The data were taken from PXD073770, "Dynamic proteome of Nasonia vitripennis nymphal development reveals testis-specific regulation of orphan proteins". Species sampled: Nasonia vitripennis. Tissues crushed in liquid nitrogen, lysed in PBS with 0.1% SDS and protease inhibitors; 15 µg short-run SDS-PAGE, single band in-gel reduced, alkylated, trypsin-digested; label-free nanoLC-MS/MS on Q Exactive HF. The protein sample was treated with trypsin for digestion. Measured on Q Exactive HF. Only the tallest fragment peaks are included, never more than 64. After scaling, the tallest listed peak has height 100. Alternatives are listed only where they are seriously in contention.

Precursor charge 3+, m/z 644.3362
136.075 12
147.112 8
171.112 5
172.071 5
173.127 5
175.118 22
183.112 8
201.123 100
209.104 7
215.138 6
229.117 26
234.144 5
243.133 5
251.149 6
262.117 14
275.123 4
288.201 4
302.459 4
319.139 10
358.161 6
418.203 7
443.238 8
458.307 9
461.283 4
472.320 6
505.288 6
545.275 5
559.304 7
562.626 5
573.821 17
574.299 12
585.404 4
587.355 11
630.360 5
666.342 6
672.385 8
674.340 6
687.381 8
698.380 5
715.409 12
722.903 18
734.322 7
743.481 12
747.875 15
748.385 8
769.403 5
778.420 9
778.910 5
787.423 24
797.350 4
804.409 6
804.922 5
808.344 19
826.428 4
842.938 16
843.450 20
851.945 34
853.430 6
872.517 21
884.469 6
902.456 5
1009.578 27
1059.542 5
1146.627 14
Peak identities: 175.118 = y1, 201.123 = a2, 215.138 = internal LE-CO, 229.117 = b2, 243.133 = internal LE, 251.149 = internal IH, 275.123 = internal HH, 288.201 = y2, 358.161 = b3, 472.320 = y4, 505.288 = y9++, 573.821 = y10++, 585.404 = y5, 630.360 = y11++, 687.381 = y12++, 722.903 = y13++, 743.481 = y7, 778.420 = y14-H2O++, 778.910 = y14-NH3++, 787.423 = y14++, 842.938 = y15-H2O++, 843.450 = y15-NH3++, 851.945 = y15++, 872.517 = y8, 1009.578 = y9, 1146.627 = y10
Top candidate: DLEEANIHHESALAILR
Estimated confidence: 99%
Not ruled out: -
Modifications: none; Chemical formula: C83H135N25O28; Calculated mass: 1929.9908 Da; Mass error: -2.1 ppm; Cleavages seen: 13 of 16; Stretches of unproven order: D1-L2, S11-A12, A14-I15